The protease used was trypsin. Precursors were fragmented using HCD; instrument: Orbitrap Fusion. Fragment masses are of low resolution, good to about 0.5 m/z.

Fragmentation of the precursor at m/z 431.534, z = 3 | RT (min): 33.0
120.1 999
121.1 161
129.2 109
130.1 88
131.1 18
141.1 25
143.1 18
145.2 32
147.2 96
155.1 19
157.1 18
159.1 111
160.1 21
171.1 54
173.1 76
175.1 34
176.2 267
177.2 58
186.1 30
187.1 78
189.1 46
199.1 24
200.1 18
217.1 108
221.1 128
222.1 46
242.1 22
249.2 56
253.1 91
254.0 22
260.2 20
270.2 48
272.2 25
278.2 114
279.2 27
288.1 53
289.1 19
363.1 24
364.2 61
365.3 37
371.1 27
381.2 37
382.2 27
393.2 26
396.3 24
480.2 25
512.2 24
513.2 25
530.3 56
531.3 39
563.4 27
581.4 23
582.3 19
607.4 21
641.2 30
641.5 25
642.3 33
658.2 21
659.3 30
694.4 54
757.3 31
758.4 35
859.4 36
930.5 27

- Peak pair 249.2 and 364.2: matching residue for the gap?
  Observed 115.0, residue mass 115.0, matched to aspartate (D).

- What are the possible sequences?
  FTDATVQHDMK
Est. probability: 99%

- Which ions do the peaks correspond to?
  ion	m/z
Imm-F	120.1
a_2	221.1
y_2	278.2
y_1-H2O	129.2
y_1	147.2
y_6³⁺	253.1
b_3	364.2
b_2	249.2
y_4	530.3
y_6	757.3
y_3	393.2
y_4-NH3	513.2
y_4-H2O	512.2
y_5	658.2

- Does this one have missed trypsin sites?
  None were missed.

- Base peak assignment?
  The ion Imm-F gives the peak at m/z 120.1; it corresponds to the immonium ion of phenylalanine.

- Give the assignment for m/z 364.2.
  Ion b_3 is the peak at m/z 364.2: the first 3 residues (FTD), charge 1+.

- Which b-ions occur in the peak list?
  b2 and b3.